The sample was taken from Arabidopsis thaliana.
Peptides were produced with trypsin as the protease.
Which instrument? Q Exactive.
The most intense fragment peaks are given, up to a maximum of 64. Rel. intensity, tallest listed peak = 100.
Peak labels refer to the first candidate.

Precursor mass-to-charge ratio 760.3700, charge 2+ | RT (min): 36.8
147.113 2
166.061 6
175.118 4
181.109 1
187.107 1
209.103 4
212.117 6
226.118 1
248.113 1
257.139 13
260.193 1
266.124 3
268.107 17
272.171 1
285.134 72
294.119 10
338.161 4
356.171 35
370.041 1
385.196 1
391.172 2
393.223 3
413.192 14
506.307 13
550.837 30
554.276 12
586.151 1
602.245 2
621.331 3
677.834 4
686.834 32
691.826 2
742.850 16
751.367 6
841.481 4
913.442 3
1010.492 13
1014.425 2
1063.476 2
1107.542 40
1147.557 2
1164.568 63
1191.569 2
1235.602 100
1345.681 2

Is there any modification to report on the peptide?
No.

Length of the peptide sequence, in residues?
13 residues long.

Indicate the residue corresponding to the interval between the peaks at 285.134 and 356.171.
Observed difference: 71.037. Matching residue: alanine (A). Residue mass: 71.037.

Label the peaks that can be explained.
y1 175.118, y3 393.223, y4 506.307, y5 621.331, y7 913.442, y8 1010.492, y9 1107.542, y9++ 554.276, y10 1164.568, y11 1235.602, y12++ 686.834, b2 285.134, b3 356.171, b4 413.192, b9 1014.425, y12-H2O++ 677.834, b3-H2O 338.161, a2 257.139, a4 385.196, precursor-H2O++ 751.367, int. HA-CO 181.109, int. HA 209.103, int. AGP 226.118, int. HAG 266.124, int. PPYED 602.245

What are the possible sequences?
FHAGPPYEDIAFR
ID confidence: secure